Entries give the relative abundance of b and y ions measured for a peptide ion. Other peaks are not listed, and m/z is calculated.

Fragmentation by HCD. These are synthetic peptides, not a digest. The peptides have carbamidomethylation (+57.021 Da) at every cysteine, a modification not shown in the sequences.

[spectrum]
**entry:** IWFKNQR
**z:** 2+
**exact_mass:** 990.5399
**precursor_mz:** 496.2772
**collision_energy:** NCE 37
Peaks
175.119,110 <y1>
273.161,10 <y4^2+>
300.171,110 <b2>
303.178,40 <y2>
346.696,50 <y5^2+>
417.220,320 <y3>
439.735,100 <y6^2+>
545.315,370 <y4>
692.384,1000 <y5>
878.463,210 <y6>

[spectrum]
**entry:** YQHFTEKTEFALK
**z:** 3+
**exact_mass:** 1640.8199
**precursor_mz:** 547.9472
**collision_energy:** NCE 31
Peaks
147.113,488 <y1>
260.197,183 <y2>
292.129,293 <b2>
331.234,110 <y3>
354.700,24 <y6^2+>
418.747,85 <y7^2+>
429.188,232 <b3>
478.302,232 <y4>
533.793,85 <y9^2+>
576.257,37 <b4>
607.345,427 <y5>
656.304,24 <b10^2+>
675.856,1000 <y11^2+>
691.822,85 <b11^2+>
708.393,390 <y6>
739.886,159 <y12^2+>
806.347,122 <b6>
836.488,110 <y7>
965.530,37 <y8>
1066.578,195 <y9>
1213.646,98 <y10>

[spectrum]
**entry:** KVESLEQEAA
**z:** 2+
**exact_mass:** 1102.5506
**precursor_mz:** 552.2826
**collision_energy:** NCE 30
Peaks
161.092,670 <y2>
228.171,80 <b2>
290.135,70 <y3>
343.690,140 <b6^2+>
357.213,320 <b3>
407.719,250 <b7^2+>
418.193,50 <y4>
444.245,70 <b4>
472.240,370 <b8^2+>
507.759,40 <b9^2+>
547.236,30 <y5>
557.329,430 <b5>
686.372,670 <b6>
814.430,710 <b7>
943.473,1000 <b8>
1014.510,120 <b9>